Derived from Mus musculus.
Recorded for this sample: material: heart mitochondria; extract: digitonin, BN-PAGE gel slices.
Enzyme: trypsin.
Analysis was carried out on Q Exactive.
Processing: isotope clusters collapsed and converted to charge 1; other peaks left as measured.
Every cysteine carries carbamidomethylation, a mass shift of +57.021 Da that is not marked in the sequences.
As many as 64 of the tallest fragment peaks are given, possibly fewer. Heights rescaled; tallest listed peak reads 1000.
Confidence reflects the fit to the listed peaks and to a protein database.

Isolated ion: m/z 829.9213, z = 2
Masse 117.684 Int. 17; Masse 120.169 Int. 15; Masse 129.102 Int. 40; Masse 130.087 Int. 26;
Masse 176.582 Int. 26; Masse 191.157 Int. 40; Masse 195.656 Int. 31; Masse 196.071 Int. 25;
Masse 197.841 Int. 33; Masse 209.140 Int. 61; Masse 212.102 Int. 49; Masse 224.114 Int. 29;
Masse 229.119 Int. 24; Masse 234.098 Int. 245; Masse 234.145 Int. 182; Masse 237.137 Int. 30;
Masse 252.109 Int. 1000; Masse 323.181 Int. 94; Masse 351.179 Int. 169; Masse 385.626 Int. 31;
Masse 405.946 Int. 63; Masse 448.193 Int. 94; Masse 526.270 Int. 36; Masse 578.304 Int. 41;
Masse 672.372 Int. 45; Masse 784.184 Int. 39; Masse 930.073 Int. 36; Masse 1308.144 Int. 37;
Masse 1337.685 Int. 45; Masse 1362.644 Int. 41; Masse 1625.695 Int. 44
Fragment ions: y2 = 234.145; b3 = 252.109; b4 = 351.179; b6 = 578.304; b11²⁺ = 526.270; y1-H2O = 129.102; y1-NH3 = 130.087; y7-CH4SO = 672.372; b3-H2O = 234.098; b5-NH3 = 448.193; a3 = 224.114; a4 = 323.181; internal HV-CO = 209.140; internal HV = 237.137
Likeliest peptide: GGHVNLTMLGAM[+15.9949]QVSK
Certainty: 0.65
Close rivals: GGHVNLTM[+15.9949]LGAMQVSK, 0.25
The fragments leave the site open.
Protein match: Succinyl-CoA:3-ketoacid coenzyme A transferase 1, mitochondrial (Oxct1, Q9D0K2)
Location: 391-406
Taxon: Mus musculus
Measured neutral mass: 1657.828 Da